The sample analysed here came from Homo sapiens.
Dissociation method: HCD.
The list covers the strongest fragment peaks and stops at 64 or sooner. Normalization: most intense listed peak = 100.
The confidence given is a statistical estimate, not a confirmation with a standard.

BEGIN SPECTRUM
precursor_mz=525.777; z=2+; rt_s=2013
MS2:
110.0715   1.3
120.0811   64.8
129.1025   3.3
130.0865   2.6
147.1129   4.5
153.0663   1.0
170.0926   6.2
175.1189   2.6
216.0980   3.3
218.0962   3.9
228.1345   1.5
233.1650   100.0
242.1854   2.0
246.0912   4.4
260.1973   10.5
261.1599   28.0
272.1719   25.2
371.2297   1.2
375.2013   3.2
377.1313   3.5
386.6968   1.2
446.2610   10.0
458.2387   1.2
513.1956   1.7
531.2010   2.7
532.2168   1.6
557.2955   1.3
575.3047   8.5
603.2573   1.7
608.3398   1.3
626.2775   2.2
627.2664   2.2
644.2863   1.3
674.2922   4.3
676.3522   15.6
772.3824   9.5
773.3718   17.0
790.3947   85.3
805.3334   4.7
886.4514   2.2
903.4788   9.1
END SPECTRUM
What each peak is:
m/z 120.0811: imm F
m/z 129.1025: y1-H2O
m/z 130.0865: y1-NH3
m/z 147.1129: y1
m/z 216.0980: NT internal
m/z 228.1345: LN internal
m/z 233.1650: a2
m/z 242.1854: y2-H2O
m/z 260.1973: y2
m/z 261.1599: b2
m/z 371.2297: y3-H2O
m/z 375.2013: b3
m/z 386.6968: y7-H2O++
m/z 446.2610: y4
m/z 458.2387: b4-H2O
m/z 557.2955: y5-H2O
m/z 575.3047: y5
m/z 676.3522: y6
m/z 772.3824: y7-H2O
m/z 773.3718: y7-NH3
m/z 790.3947: y7
m/z 886.4514: y8-NH3
m/z 903.4788: y8
Proposed peptide: FLNTEGELK
Estimated confidence: confident, 99%
Modified residues: none; Formula: C47H75N11O16; Monoisotopic mass: 1049.5393 Da; Explained intensity: 84%; Bonds covered: 7 of 8; Residues the ladder does not order: G6-E7